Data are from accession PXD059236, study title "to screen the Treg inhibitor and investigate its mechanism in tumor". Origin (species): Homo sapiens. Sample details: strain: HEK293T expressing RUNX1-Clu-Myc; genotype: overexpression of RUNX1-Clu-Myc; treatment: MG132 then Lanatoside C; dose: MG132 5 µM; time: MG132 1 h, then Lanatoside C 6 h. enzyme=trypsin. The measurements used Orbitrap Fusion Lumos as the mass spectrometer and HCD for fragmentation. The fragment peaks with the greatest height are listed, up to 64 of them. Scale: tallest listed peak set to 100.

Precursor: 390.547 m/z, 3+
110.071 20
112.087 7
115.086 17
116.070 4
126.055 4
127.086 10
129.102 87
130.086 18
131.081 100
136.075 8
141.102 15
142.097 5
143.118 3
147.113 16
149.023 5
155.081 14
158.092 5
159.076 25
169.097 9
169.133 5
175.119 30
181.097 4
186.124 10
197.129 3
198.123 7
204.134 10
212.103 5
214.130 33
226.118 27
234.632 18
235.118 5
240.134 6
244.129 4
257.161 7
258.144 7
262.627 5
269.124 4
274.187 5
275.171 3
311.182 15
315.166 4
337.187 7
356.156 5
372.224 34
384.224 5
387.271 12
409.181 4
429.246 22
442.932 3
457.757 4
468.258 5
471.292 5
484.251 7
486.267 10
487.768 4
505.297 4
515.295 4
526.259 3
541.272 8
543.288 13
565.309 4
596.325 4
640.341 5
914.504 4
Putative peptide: SAPGGGSK(cam)VPQK
Confidence: moderate, 70%
Precursor neutral mass: 1168.619 Da
Matched peaks:
147.113  y1
275.171  y2
372.224  y3
471.292  y4
429.246  y8++
914.504  y9
457.757  y9++
159.076  b2
129.102  y1-H2O
130.086  y1-NH3
257.161  y2-H2O
258.144  y2-NH3
409.181  b6-H2O
131.081  a2
212.103  int. PGG
226.118  int. APG
269.124  int. PGGG
356.156  int. PGGGS
541.272  int. PGGGSK(cam)